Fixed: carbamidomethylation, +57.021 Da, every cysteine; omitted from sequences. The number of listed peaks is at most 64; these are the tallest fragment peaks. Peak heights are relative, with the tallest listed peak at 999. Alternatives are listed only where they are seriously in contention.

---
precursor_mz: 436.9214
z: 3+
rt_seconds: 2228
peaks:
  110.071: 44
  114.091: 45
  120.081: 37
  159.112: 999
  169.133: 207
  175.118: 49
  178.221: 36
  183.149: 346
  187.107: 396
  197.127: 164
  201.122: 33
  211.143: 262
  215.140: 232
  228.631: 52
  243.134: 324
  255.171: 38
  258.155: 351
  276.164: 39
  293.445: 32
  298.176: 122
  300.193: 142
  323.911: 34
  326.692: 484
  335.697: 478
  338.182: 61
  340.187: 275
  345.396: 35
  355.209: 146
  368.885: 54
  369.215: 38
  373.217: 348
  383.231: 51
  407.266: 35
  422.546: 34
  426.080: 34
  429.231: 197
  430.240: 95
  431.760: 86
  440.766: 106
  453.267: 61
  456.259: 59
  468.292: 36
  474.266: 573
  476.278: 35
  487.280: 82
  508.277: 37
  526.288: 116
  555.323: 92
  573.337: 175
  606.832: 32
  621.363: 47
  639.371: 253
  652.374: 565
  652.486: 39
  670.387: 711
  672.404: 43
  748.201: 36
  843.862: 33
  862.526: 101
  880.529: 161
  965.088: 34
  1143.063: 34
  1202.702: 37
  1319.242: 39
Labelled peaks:
y1	175.12
y2	276.16
y3	373.22
y4	474.27
y5	573.34
y6	670.39
y6++	335.70
y8	880.53
y8++	440.77
b2	187.11
b3	300.19
b4	429.23
b5	526.29
b6	639.37
y2-H2O	258.16
y3-H2O	355.21
y4-H2O	456.26
y4-H2O++	228.63
y5-H2O	555.32
y6-H2O	652.37
y6-H2O++	326.69
y7-H2O++	383.23
y8-H2O++	431.76
b5-H2O	508.28
b6-H2O	621.36
a2	159.11
internal PV-CO	169.13
internal PL-CO	183.15
internal PV	197.13
internal VT	201.12
internal PL	211.14
internal IE-CO	215.14
internal IE	243.13
internal PVT	298.18
internal IEP	340.19
internal PLPV	407.27
internal IEPL	453.27
Ranked matches:
  SVIEPLPVTPTR [0.99]
PTMs: none
Chemical formula: C59H101N15O18
Intensity explained: 88%
Bond coverage: 10 of 11
Order taken from the database: S1-V2

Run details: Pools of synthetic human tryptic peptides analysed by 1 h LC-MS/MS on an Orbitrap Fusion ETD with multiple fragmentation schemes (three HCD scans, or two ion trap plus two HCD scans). Peptide fragmentation: HCD. Material: synthetic peptides.